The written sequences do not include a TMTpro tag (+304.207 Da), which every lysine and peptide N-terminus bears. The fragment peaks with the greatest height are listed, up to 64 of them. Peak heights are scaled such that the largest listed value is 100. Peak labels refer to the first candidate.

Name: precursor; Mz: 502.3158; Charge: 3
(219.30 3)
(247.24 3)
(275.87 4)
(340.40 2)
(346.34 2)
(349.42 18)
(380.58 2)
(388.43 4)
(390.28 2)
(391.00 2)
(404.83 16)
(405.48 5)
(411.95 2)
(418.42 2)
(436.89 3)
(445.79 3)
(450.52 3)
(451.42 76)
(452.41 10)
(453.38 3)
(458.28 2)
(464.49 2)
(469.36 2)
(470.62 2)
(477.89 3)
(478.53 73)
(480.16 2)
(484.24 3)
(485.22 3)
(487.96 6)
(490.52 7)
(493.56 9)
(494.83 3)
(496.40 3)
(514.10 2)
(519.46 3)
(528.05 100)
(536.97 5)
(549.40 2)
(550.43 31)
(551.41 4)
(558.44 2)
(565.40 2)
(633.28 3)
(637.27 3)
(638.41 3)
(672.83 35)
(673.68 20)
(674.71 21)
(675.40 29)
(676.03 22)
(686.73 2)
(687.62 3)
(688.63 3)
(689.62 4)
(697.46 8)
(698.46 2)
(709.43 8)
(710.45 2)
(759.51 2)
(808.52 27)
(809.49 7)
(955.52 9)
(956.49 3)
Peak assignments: 528.05 is b7²⁺; 451.42 is y1; 478.53 is b6²⁺; 550.43 is y2; 808.52 is b5; 349.42 is y3²⁺; 404.83 is b5²⁺; 452.41 is y1 isotope; 955.52 is b6; 697.46 is y3; 709.43 is b4; 809.49 is b5 isotope; 551.41 is y2 isotope; 956.49 is b6 isotope; 698.46 is y3 isotope; 565.40 is b2; 710.45 is b4 isotope
First choice: IFSGVFVK
Match probability: 99%
Next best: n/a
Mods: only the fixed ones | Elemental formula: C61[13C]14H119N11[15N]4O16 | Calculated mass: 1503.9310 Da | Error: -3.6 ppm | Explained intensity: 61% | Bonds covered: 5 of 7 | Protein match: Ribosomal protein uL30-like (RPL7L1, Q6DKI1) | Position in protein: 124-131 | Organism: Homo sapiens | Order taken from the database: I1-F2, S3-G4

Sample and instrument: Source organism: Homo sapiens. HEK293T cells were subjected to Torin1 treatment or withdrawal of single amino acids, and newly synthesized proteins were labelled with azidohomoalanine, enriched on streptavidin and quantified by TMTpro 16plex. Digestion: trypsin. Measured on Orbitrap Fusion Lumos (CID). Fragment m/z values are accurate only to about 0.5.